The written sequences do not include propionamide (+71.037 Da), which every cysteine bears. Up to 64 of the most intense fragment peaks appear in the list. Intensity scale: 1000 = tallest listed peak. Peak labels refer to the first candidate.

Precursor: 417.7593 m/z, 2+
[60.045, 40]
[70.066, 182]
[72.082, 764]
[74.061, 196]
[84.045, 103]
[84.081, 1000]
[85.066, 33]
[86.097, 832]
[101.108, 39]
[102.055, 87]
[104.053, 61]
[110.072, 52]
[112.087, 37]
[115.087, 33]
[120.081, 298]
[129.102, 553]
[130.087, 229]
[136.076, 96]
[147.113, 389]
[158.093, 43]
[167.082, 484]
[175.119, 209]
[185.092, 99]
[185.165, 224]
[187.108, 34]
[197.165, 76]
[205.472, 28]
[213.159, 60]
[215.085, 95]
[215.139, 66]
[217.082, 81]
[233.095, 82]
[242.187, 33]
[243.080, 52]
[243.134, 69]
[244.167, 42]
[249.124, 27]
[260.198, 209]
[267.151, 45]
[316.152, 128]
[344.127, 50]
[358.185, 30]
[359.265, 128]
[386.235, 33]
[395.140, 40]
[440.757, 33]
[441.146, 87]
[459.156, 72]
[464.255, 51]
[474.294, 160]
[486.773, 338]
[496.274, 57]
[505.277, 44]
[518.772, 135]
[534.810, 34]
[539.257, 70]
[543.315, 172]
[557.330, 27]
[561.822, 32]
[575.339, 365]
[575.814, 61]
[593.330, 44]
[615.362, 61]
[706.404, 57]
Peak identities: y1 +K = 147.113 | y2 +L = 260.198 | y5 +FEG = 593.330 | b2 +KL = 242.187 | y1-H2O = 129.102 | y1-NH3 = 130.087 | a1 = 101.108 | immonium E-H2O = 84.045 | immonium K-NH3 = 84.081 | immonium L/I = 86.097 | immonium E = 102.055 | immonium F = 120.081
ID: KLFEGLK (0.90)
PTMs: none | Precursor mass error: +3.5 ppm | Cleavages seen: 3 of 6 | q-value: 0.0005 | Neutral mass: 833.504 Da

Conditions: Sample organism: Homo sapiens. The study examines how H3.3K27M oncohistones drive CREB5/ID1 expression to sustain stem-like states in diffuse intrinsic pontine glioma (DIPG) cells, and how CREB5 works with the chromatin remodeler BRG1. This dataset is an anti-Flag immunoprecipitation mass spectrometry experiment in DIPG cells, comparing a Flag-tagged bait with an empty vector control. For digestion, trypsin was used. Setup: Q Exactive HF, HCD.